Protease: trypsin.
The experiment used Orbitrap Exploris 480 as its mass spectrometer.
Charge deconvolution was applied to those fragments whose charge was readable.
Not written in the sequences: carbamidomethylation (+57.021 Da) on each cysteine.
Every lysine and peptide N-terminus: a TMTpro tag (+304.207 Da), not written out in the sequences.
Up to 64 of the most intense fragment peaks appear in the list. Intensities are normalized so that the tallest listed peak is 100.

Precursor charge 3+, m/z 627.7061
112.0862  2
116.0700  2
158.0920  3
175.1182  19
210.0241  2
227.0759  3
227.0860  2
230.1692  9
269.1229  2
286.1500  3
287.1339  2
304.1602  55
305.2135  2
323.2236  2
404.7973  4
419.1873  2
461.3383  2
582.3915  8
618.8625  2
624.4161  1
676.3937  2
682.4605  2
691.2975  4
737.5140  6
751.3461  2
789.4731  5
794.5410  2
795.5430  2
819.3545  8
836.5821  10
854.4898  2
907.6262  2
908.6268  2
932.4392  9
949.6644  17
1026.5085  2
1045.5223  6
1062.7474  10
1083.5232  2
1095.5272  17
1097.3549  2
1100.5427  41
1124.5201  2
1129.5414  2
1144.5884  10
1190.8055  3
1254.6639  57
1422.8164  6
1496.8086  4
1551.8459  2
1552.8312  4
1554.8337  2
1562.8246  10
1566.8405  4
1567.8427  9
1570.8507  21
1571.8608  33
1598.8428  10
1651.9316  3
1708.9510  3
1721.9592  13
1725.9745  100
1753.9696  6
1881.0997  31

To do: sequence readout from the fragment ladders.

From precursor m/z 627.7061 and charge 3+, the neutral mass comes to 1880.096 Da.

y ions read from the C-terminal end; the starting point is water plus a proton (19.018):
y1 175.1182: +156.1004 = R
y2 304.1602: +129.0420 = E
y3 419.1873: +115.0271 = D
y 691.2975: +272.1102 = a stretch of undetermined residues
y 819.3545: +128.0570 = Q
y 932.4392: +113.0847 = L/I
y 1045.5223: +113.0831 = L/I
y 1144.5884: +99.0661 = V
Beyond the last y ion, up to the whole peptide (MH+): 736.52 = K(+304.21) with the terminal +304.21

The b series goes from the N-terminus, and its starting value is a proton (1.007):
b1 737.5140: +736.5067 = K(+304.21) with the terminal +304.21
b2 836.5821: +99.0681 = V
b3 949.6644: +113.0823 = L/I
b4 1062.7474: +113.0830 = L/I
b5 1190.8055: +128.0581 = Q

Reading, N- to C-terminus: KVLLQ<272.1102>DER (unresolved stretches are given as masses). Read L as L or I.

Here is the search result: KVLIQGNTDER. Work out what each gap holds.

GNT accounts for the 272.1102 gap (calc. 272.112).
Its calculated mass is 1880.098 Da, and the precursor gives 1880.096.

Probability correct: 99%
Annotated peaks:
| m/z | ion |
|---|---|
| 175.1182 | y1 |
| 304.1602 | y2 |
| 419.1873 | y3 |
| 691.2975 | y6 |
| 819.3545 | y7 |
| 932.4392 | y8 |
| 1045.5223 | y9 |
| 1144.5884 | y10 |
| 737.5140 | b1 |
| 836.5821 | b2 |
| 949.6644 | b3 |
| 1062.7474 | b4 |
| 1190.8055 | b5 |
| 624.4161 | b6^2 |
| 789.4731 | b9^2 |
| 158.0920 | y1-NH3 |
| 286.1500 | y2-H2O |
| 287.1339 | y2-NH3 |
| 1881.0997 | prec |
| 112.0862 | R-NH3 immonium |
| 305.2135 | whole tag |